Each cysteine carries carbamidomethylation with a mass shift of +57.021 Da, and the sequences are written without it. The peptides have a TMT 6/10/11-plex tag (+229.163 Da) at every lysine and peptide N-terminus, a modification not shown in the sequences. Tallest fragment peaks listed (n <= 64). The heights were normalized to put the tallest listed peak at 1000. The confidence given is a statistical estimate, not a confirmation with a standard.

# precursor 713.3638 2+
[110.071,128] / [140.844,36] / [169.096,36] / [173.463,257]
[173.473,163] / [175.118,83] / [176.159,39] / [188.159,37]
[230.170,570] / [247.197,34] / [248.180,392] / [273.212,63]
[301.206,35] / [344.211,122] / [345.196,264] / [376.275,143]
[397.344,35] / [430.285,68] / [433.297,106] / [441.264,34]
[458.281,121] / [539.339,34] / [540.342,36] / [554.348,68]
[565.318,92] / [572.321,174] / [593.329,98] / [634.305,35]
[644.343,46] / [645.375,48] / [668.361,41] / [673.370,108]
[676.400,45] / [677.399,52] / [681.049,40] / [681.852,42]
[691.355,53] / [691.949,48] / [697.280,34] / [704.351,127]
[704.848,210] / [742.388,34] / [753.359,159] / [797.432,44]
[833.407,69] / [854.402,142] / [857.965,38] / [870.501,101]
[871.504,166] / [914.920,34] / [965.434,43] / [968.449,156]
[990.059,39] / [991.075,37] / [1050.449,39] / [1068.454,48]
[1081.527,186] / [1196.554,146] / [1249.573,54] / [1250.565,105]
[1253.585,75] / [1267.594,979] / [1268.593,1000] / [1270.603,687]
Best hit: DLNTCCGK, 99%
Modifications: only the fixed ones; Chemical formula: C52[13C]8H102N14[15N]2O19S2; Monoisotopic mass: 1424.7158 Da; Precursor mass error: -1.9 ppm; Source protein: lytic cellulose monooxygenase (C4-dehydrogenating) (CTHT_0022130, G0S408); Location: 147-154; Residues the ladder does not order: none
Ion assignments: whole tag 230.170, b1 345.196, parent-NH3^2+ 704.848, y7 1081.527, b3 572.321, y4 753.359, y6 968.449, y1 376.275, y5 854.402, parent-H2O^2+ 704.351, b2 458.281, b4 673.370, y2 433.297, y3 593.329, b5 833.407, a2 430.285, a4 645.375, b7 1050.449

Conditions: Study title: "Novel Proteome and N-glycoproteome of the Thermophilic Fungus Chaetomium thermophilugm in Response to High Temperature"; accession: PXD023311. Organism of origin: Thermochaetoides thermophila. Sample conditions: strain: CGMCC 3.17990; material: mycelium; medium: CCM medium; time: 3 days growth; temperature: 30, 50 and 55 °C mixed in one TMT set; fraction: 1. Enzymatic digestion was performed using trypsin. MS2 spectra: HCD, acquired on Q Exactive Plus.